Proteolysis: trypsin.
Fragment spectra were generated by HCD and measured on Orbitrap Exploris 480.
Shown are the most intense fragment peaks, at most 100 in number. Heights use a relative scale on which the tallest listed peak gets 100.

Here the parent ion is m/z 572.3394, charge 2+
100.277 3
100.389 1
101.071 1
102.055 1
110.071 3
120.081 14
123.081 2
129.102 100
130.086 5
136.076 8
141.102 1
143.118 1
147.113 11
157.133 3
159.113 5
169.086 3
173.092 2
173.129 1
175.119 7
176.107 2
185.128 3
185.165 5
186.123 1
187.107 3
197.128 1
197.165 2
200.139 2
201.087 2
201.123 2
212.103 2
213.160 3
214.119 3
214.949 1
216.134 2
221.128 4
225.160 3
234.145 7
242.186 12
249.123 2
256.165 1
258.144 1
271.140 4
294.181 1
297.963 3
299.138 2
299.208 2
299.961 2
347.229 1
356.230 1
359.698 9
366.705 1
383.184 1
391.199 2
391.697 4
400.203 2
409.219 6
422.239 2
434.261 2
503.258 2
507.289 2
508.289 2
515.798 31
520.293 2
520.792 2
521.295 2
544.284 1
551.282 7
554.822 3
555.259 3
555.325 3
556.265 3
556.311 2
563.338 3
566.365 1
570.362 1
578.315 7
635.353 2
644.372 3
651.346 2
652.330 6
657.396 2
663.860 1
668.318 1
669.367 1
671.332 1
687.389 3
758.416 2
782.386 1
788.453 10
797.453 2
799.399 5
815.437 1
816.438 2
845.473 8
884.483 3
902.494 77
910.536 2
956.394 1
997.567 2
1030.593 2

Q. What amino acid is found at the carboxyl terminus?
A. K = lysine.

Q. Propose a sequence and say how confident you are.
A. LKGGPLGSSLSK
Probability correct: 0.99
Not ruled out: none found

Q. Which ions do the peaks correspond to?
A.
| m/z | ion |
|---|---|
| 129.102 | y1-18 |
| 130.086 | y1-17 |
| 147.113 | y1 |
| 212.103 | int(GGP) |
| 216.134 | y2-18 |
| 225.160 | b2-17 |
| 234.145 | y2 |
| 242.186 | b2 |
| 258.144 | int(LGS) |
| 299.208 | b3 |
| 347.229 | y3 |
| 356.230 | b4 |
| 434.261 | y4 |
| 507.289 | y11-17^2 |
| 515.798 | y11^2 |
| 521.295 | y5 |
| 563.338 | parent-18^2 |
| 566.365 | b6 |
| 578.315 | y6 |
| 788.453 | y8 |
| 797.453 | b9 |
| 845.473 | y9 |
| 884.483 | y10-18 |
| 902.494 | y10 |
| 910.536 | b10 |
| 997.567 | b11 |
| 1030.593 | y11 |

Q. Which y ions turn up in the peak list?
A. y1, y2, y3, y4, y5, y6, y8, y9, y10 and y11.

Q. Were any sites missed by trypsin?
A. 1, namely after K2.